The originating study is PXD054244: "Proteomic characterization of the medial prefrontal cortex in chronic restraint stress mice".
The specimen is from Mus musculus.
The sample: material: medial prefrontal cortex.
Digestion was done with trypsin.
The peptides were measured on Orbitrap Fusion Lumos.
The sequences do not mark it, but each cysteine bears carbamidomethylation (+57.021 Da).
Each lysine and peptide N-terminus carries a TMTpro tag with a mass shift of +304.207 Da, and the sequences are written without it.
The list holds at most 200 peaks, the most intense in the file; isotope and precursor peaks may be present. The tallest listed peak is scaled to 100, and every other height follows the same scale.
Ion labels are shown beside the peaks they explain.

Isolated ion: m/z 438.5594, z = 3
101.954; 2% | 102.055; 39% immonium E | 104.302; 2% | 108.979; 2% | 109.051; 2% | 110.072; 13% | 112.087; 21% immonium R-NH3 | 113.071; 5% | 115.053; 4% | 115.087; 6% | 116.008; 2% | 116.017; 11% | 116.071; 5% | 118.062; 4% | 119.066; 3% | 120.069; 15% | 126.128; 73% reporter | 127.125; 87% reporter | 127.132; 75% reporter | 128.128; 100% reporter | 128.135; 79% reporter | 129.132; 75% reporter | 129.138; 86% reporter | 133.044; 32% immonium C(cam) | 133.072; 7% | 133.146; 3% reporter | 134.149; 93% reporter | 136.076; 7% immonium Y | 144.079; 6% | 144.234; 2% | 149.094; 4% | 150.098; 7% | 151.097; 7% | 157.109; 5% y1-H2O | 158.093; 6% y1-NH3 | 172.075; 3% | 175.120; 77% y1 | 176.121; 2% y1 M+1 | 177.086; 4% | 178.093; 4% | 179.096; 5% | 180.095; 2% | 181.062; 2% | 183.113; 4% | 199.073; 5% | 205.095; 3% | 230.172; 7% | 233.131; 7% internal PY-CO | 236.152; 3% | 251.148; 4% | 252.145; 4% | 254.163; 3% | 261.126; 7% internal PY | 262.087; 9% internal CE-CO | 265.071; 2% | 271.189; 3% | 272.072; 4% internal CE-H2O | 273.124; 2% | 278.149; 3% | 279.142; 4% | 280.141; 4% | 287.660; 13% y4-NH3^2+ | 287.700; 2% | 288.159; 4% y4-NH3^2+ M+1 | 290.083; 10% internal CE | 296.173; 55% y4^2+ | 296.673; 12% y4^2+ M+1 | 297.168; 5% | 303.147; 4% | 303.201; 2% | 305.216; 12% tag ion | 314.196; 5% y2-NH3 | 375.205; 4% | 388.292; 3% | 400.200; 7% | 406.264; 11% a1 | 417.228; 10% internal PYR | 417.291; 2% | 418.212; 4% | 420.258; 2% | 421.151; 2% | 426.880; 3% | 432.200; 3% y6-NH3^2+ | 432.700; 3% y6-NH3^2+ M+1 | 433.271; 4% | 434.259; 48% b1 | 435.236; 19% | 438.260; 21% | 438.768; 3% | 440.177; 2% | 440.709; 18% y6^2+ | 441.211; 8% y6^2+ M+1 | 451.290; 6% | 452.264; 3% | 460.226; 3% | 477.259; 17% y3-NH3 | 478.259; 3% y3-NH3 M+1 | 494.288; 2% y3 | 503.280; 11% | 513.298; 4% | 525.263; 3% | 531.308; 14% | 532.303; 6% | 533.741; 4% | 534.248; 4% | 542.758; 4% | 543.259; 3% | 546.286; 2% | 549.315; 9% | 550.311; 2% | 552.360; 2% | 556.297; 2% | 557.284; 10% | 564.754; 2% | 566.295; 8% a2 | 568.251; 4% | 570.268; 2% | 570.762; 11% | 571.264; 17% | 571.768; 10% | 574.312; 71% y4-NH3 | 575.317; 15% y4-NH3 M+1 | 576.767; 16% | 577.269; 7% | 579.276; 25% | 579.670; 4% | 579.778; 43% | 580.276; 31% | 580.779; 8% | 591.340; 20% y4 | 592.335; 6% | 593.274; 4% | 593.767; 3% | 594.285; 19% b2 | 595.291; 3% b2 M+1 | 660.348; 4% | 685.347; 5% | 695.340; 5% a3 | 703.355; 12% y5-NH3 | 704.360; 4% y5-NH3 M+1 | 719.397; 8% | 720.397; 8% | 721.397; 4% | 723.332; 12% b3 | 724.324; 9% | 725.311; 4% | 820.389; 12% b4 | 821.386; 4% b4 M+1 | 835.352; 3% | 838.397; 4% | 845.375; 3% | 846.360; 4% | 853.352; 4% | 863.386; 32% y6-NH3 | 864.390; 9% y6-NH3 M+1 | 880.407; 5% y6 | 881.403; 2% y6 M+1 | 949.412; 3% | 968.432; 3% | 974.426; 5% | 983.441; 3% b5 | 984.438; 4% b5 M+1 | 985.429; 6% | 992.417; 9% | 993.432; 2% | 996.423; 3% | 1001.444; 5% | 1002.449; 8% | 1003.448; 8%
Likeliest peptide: ECEPYRR
How sure: 0.99
Modifications: only the fixed ones; Formula: C49[13C]7H89N15[15N]2O17S; Precursor error: +3.4 ppm; Protein: Cell cycle control protein 50A (Tmem30a, Q8VEK0); Position in protein: 156-162; Organism: Mus musculus; Measured neutral mass: 1312.656 Da